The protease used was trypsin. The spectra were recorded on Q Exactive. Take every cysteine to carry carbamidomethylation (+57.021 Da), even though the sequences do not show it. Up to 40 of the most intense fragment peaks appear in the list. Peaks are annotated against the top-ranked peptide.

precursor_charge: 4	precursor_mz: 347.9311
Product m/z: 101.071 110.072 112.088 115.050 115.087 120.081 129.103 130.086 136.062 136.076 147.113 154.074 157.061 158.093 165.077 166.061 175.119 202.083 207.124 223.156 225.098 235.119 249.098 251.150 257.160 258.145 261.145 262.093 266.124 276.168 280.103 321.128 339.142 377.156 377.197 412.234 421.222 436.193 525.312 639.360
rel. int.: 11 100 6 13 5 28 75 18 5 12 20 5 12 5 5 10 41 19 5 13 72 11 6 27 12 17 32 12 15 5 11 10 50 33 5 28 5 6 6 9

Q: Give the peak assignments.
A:
147.113	y1 +K
412.234	y3 +HQ
525.312	y4 +L
639.360	y5 +N
377.197	y6 2+ +N
225.098	b2 +SH
339.142	b3 +N
436.193	b4 +P
129.103	y1-H2O
130.086	y1-NH3
257.160	y2-H2O
258.145	y2-NH3
321.128	b3-H2O
202.083	int SN
223.156	int LH-CO
251.150	int LH
266.124	int HQ
101.071	Imm-Q
110.072	Imm-H

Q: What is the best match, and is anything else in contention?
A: SHNPISNNLHQK
Assignment confidence: 99%
Alternatives: none in contention

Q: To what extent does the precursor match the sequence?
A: Taking 347.9312 as the calculated m/z, the error equals -0.3 ppm.

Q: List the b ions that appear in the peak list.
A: b2, b3 and b4.